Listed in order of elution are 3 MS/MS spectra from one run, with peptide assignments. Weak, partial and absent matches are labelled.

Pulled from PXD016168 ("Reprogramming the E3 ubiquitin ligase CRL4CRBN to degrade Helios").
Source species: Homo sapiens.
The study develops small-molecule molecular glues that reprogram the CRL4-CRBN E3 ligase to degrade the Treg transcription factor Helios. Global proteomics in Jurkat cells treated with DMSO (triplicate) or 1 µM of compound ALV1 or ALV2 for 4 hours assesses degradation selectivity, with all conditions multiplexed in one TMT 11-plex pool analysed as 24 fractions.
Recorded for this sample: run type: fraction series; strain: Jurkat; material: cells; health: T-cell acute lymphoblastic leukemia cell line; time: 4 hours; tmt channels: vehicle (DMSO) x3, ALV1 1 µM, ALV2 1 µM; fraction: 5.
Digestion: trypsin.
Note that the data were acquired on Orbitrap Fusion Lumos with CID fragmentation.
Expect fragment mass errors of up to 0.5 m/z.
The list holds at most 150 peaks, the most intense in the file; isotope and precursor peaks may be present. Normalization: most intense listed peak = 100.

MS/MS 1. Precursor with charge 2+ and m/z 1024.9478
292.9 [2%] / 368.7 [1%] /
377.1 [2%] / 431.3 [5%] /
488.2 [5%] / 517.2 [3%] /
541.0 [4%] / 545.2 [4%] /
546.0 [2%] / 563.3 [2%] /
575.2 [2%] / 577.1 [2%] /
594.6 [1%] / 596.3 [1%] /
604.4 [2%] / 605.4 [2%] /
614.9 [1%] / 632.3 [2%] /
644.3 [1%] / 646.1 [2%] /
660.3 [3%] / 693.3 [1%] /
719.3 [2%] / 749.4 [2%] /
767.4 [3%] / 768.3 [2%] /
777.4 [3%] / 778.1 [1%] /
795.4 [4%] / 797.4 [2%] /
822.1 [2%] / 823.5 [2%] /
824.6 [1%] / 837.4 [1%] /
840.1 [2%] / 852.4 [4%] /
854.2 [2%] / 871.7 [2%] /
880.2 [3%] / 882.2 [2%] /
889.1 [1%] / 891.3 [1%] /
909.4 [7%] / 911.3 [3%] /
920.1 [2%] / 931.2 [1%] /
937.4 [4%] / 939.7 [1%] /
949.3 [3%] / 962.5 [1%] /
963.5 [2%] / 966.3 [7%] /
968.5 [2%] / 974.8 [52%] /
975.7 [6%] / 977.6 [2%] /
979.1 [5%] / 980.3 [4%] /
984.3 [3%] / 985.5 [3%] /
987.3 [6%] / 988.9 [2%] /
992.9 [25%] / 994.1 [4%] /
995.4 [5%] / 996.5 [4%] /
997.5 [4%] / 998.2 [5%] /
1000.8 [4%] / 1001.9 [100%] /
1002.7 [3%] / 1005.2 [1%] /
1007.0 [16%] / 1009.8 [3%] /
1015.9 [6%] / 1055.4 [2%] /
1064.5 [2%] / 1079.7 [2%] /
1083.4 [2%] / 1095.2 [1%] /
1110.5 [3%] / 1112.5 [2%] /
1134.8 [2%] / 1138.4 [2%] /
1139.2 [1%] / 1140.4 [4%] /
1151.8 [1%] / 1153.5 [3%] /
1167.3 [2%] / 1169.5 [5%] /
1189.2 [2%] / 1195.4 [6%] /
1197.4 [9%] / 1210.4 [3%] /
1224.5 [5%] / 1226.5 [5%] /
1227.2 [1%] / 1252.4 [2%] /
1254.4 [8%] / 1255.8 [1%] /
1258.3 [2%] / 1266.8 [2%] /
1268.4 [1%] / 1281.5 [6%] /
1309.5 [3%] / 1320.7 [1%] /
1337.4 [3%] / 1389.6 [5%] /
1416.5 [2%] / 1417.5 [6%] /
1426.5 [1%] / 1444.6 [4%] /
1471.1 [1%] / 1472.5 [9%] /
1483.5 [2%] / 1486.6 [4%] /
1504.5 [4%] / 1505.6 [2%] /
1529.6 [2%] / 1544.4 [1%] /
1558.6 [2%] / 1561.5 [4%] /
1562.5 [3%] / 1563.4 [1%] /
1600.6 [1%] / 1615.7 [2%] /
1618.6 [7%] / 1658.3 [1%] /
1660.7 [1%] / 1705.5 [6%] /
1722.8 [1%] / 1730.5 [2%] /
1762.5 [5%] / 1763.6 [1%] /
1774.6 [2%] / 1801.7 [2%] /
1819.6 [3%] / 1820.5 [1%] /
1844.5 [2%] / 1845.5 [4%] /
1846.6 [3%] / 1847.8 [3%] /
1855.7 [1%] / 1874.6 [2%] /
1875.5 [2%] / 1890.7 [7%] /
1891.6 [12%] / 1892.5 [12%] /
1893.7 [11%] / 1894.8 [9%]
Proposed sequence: [+229.1629]-GGSGGSYGGGGS[+27.9949]GGGYGGGSGSR
Certainty: uncertain
Not ruled out: [+229.1629]-GGSGGSYGGGGSGGGYGGGS[+27.9949]GSR - outside chance
Peaks accounted for (best match):
ion	m/z
b3	431.3
b4	488.2
a5	517.2
b5	545.2
y7	577.1
a7	767.4
b7-H2O	777.4
b7	795.4
b8	852.4
b9	909.4
y11	911.3
b10	966.3
a11	995.4
p-H2O++	1015.9
y13	1083.4
y14	1140.4
b13	1195.4
y15	1197.4
a14	1224.5
b14	1252.4
y16	1254.4
a15	1281.5
b15	1309.5
y17	1417.5
a16	1444.6
b16	1472.5
y18-H2O	1486.6
y18	1504.5
y18 iso1	1505.6
b17	1529.6
y19	1561.5
y19 iso1	1562.5
y20	1618.6
y21	1705.5
b20	1730.5

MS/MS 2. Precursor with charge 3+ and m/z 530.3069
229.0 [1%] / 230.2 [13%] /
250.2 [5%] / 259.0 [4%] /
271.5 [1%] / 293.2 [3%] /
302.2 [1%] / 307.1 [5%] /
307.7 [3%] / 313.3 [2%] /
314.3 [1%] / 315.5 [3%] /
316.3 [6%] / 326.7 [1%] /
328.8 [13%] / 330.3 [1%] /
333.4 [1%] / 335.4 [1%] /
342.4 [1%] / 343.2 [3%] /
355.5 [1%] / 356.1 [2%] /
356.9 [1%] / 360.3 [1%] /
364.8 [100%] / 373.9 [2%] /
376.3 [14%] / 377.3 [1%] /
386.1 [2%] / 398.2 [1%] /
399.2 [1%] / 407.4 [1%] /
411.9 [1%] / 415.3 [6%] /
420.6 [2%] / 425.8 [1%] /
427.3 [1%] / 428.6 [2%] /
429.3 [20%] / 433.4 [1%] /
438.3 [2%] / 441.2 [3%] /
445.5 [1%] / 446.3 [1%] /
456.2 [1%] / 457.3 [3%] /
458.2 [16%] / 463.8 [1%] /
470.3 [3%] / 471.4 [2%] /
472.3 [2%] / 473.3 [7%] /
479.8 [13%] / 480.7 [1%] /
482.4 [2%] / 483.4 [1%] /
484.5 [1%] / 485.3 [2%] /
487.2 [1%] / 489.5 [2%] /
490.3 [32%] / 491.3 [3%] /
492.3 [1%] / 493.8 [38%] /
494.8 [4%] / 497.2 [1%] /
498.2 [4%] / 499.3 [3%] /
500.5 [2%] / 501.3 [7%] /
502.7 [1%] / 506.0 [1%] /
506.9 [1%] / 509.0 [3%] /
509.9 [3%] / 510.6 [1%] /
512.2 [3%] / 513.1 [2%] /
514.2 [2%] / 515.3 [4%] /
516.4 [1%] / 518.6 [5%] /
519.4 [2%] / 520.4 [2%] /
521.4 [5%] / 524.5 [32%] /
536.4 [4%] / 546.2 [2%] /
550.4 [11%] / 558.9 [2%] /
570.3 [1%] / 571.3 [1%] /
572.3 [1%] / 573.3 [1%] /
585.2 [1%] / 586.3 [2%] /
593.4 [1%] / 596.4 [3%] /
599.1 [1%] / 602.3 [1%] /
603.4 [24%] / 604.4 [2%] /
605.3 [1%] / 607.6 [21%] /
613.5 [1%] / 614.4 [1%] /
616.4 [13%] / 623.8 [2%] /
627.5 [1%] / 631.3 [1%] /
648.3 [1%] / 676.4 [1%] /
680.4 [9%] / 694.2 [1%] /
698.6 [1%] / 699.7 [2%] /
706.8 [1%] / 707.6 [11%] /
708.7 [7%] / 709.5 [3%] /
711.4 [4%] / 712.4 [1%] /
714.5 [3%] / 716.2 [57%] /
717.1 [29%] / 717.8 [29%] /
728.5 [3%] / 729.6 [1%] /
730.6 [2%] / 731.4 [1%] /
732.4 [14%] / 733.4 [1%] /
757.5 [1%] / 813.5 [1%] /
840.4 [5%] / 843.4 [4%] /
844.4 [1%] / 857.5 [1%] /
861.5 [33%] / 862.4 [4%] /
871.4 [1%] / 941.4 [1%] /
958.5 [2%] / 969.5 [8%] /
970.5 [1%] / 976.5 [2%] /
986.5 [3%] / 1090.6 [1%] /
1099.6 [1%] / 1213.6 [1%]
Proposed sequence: [+229.1629]-IRNDEELNK[+229.1629]
Certainty: secure
Not ruled out: -
PTMs: a TMT 6/10/11-plex tag on the N-terminus and a TMT 6/10/11-plex tag on K9
Peaks accounted for:
ion	m/z
b2++	250.2
b1	343.2
b4++	364.8
y1	376.3
y1 iso1	377.3
b5++	429.3
y2-NH3	473.3
y6-H2O++	479.8
y2	490.3
y2 iso1	491.3
b6++	493.8
p-H2O+++	524.5
b7++	550.4
b3-NH3	596.4
y3	603.4
y3 iso1	604.4
b8++	607.6
y8++	623.8
b4-NH3	711.4
b4-NH3 iso1	712.4
b4	728.5
b4 iso1	729.6
y4	732.4
y4 iso1	733.4
b5-NH3	840.4
y5	861.5
y5 iso1	862.4
b6-NH3	969.5
b6-NH3 iso1	970.5
b6	986.5

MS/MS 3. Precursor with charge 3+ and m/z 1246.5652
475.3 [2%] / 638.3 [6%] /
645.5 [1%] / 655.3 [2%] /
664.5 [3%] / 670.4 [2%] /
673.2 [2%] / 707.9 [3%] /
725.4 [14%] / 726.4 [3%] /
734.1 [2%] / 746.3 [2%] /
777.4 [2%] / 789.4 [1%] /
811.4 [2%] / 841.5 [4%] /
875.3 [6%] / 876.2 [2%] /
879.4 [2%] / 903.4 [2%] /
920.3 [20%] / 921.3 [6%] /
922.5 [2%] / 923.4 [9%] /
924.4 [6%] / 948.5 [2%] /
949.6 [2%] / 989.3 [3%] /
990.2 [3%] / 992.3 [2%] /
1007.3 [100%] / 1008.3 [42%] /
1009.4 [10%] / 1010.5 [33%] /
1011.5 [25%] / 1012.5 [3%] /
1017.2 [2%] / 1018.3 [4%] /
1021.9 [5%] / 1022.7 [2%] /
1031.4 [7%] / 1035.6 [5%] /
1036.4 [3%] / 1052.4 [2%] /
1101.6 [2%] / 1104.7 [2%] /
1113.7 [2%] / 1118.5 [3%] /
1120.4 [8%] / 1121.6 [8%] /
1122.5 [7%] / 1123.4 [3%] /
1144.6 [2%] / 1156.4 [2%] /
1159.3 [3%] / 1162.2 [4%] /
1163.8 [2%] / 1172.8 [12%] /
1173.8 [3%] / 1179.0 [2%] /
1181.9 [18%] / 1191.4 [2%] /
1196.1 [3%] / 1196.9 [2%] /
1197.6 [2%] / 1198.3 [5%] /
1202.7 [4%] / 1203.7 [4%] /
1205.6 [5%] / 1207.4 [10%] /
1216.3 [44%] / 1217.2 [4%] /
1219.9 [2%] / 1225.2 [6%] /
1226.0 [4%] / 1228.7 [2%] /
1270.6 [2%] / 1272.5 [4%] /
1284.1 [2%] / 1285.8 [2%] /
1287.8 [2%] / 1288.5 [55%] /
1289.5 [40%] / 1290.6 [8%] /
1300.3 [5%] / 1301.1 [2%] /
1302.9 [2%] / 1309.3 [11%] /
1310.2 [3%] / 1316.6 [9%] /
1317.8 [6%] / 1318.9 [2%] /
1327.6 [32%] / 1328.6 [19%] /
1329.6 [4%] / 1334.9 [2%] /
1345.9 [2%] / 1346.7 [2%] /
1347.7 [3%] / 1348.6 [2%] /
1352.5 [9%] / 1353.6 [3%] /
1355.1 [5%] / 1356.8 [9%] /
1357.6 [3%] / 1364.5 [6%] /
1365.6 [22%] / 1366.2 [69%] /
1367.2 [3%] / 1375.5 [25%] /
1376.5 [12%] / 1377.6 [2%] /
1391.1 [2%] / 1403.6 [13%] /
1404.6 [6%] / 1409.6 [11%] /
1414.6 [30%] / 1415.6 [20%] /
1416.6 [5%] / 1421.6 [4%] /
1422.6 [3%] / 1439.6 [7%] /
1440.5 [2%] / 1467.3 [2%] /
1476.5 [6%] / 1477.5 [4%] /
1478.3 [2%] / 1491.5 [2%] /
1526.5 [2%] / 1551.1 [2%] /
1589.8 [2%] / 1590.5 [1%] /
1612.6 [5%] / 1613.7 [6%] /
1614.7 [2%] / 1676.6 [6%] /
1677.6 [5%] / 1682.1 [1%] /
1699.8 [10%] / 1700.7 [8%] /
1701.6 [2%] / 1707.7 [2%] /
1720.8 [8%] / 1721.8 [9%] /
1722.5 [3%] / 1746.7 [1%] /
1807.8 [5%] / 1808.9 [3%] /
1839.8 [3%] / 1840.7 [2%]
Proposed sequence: [+229.1629]-GSTYSPTSPGYSPTSPTYSLTSPAISPDDSDEEN isolated at M+1
Certainty: secure
Not ruled out: -
PTMs: a TMT 6/10/11-plex tag on the N-terminus
Peaks accounted for:
ion	m/z
b4	638.3
b5	725.4
b5 iso1	726.4
y8	920.3
y8 iso1	921.3
b7	923.4
b7 iso1	924.4
y9-H2O	989.3
y9	1007.3
y9 iso1	1008.3
b8	1010.5
b8 iso1	1011.5
y10	1120.4
b21++	1181.9
b22-H2O++	1216.3
y12	1288.5
y12 iso1	1289.5
b24++	1309.3
b11	1327.6
b11 iso1	1328.6
b25-H2O++	1356.8
b25++	1365.6
y13	1375.5
y13 iso1	1376.5
b26++	1409.6
b12	1414.6
b12 iso1	1415.6
b14	1612.6
b14 iso1	1613.7
y16	1676.6
y16 iso1	1677.6
b15	1699.8
b15 iso1	1700.7
y17	1839.8
y17 iso1	1840.7